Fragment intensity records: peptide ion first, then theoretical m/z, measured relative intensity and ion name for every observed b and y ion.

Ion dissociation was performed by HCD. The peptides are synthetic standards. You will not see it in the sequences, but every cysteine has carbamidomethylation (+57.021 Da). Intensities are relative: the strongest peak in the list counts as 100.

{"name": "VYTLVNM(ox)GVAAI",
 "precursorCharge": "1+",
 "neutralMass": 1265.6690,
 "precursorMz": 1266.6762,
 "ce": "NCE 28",
 "peak_mz": [263.139, 364.187, 477.271, 576.339, 577.301, 690.382, 691.344, 790.413, 837.417, 894.439, 993.507, 1004.544, 1064.544, 1135.582],
 "rel_int": [14, 44, 67, 47, 37, 40, 93, 14, 79, 91, 100, 11, 64, 52],
 "ion": ["b2", "b3", "b4", "b5", "y6", "b6", "y7", "y8", "b7", "b8", "b9", "y10", "b10", "b11"]}

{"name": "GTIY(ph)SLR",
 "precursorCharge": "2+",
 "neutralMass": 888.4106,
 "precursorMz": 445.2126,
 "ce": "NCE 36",
 "peak_mz": [159.076, 175.119, 288.203, 366.178, 375.235, 618.265, 731.349],
 "rel_int": [7, 33, 6, 7, 27, 100, 36],
 "ion": ["b2", "y1", "y2", "y5^2", "y3", "y4", "y5"]}

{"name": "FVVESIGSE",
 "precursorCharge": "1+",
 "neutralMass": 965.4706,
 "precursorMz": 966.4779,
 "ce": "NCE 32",
 "peak_mz": [148.060, 235.092, 247.144, 292.114, 346.213, 405.198, 475.255, 492.230, 562.287, 621.273],
 "rel_int": [11, 13, 100, 22, 41, 13, 22, 9, 20, 7],
 "ion": ["y1", "y2", "b2", "y3", "b3", "y4", "b4", "y5", "b5", "y6"]}

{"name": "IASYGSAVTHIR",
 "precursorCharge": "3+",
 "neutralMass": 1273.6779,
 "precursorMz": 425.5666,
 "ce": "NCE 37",
 "peak_mz": [175.119, 185.128, 213.135, 263.658, 272.160, 288.203, 313.193, 348.711, 392.227, 420.738, 425.262, 526.310, 625.378, 696.415, 783.447, 840.469, 1003.532],
 "rel_int": [37, 32, 4, 8, 4, 18, 6, 6, 3, 5, 35, 74, 41, 35, 30, 100, 9],
 "ion": ["y1", "b2", "y3^2", "y4^2", "b3", "y2", "y5^2", "y6^2", "y7^2", "y8^2", "y3", "y4", "y5", "y6", "y7", "y8", "y9"]}

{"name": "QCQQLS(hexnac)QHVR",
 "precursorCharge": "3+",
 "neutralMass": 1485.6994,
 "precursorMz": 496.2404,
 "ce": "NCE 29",
 "peak_mz": [175.119, 274.187, 289.096, 411.246, 417.155, 539.305, 545.214],
 "rel_int": [99, 70, 76, 94, 64, 100, 15],
 "ion": ["y1", "y2", "b2", "y3", "b3", "y4", "b4"]}

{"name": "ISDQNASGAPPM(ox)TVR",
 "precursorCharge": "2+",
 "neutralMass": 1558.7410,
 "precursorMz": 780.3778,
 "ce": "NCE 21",
 "peak_mz": [175.119, 375.235, 444.209, 558.252, 619.323, 622.806, 629.289, 680.320, 716.376, 723.836, 773.342, 787.413, 844.380, 931.467, 1002.504, 1116.547, 1385.637],
 "rel_int": [5, 2, 4, 5, 4, 4, 9, 4, 100, 2, 2, 7, 39, 27, 9, 5, 2],
 "ion": ["y1", "y3", "b4", "b5", "y5", "y12^2", "b6", "y13^2", "y6", "y14^2", "b8", "y7", "b9", "y9", "y10", "y11", "b14"]}

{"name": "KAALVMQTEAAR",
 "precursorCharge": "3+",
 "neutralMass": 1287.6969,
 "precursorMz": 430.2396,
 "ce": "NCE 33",
 "peak_mz": [159.100, 175.119, 200.139, 246.156, 271.176, 274.145, 307.688, 317.193, 338.175, 384.261, 403.695, 446.236, 453.229, 483.329, 509.771, 545.290, 547.283, 580.808, 614.369, 675.342, 742.428, 806.383, 1018.535],
 "rel_int": [1, 41, 9, 15, 11, 7, 1, 68, 4, 38, 2, 55, 14, 100, 45, 52, 95, 100, 21, 28, 4, 5, 1],
 "ion": ["y3^2", "y1", "b2", "y2", "b3", "y5^2", "b6^2", "y3", "y6^2", "b4", "y7^2", "y4", "y8^2", "b5", "y9^2", "y10^2", "y5", "y11^2", "b6", "y6", "b7", "y7", "y9"]}

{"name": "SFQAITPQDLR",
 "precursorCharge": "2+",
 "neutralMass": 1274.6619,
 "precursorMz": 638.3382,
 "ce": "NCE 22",
 "peak_mz": [175.119, 235.108, 288.203, 314.674, 363.166, 365.198, 403.230, 434.203, 521.288, 547.287, 594.822, 628.341, 648.335, 729.389, 842.473, 913.510, 1041.569],
 "rel_int": [4, 14, 9, 3, 29, 2, 2, 55, 33, 28, 2, 66, 16, 100, 45, 45, 9],
 "ion": ["y1", "b2", "y2", "y5^2", "b3", "y6^2", "y3", "b4", "y9^2", "b5", "y10^2", "y5", "b6", "y6", "y7", "y8", "y9"]}